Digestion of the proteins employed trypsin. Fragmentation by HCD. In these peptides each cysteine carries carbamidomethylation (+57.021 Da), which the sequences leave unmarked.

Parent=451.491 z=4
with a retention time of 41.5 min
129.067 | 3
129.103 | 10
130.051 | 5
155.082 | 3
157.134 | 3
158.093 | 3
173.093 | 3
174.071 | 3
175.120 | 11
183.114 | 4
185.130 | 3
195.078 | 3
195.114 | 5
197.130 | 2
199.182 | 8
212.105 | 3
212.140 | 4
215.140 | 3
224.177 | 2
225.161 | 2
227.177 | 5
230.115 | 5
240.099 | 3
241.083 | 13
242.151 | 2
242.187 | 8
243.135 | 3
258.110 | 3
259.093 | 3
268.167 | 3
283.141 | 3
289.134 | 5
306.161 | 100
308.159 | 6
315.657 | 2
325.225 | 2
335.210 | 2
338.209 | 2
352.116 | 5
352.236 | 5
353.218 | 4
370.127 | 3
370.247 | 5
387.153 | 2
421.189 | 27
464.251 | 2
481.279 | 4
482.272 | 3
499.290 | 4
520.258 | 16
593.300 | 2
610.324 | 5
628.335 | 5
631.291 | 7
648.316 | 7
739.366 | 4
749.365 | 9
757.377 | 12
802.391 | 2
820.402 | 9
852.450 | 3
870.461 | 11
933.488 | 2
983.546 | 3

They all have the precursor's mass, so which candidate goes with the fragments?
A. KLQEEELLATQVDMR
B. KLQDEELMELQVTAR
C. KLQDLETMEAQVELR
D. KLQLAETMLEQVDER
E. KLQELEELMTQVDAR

KLQEEELLATQVDMR (A). The number of matched b and y ions is 15 for A, 4 for B, 4 for C, 3 for D and 8 for E.

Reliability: near certain
Marked peaks:
155.08 int(AT-H2O)
157.13 int(LA-CO)
158.09 y1-NH3
173.09 int(AT)
175.12 y1
185.13 int(LA)
199.18 int(LL-CO)
212.11 int(TQ-H2O)
215.14 int(EL-CO)
224.18 b2-H2O
225.16 b2-NH3
227.18 int(LL)
230.12 int(TQ)
240.10 int(QE-H2O)
241.08 int(EE-H2O)
242.15 int(LQ)
242.19 b2
243.14 int(EL)
258.11 int(QE)
259.09 int(EE)
289.13 y2-NH3
306.16 y2
315.66 y5-H2O^2
352.24 b3-H2O
353.22 b3-NH3
370.25 b3
387.15 int(QEE)
421.19 y3
481.28 b4-H2O
499.29 b4
520.26 y4
610.32 b5-H2O
628.34 b5
631.29 y5-NH3
648.32 y5
739.37 b6-H2O
749.37 y6
757.38 b6
802.39 y7-H2O
820.40 y7
852.45 b7-H2O
870.46 b7
933.49 y8
983.55 b8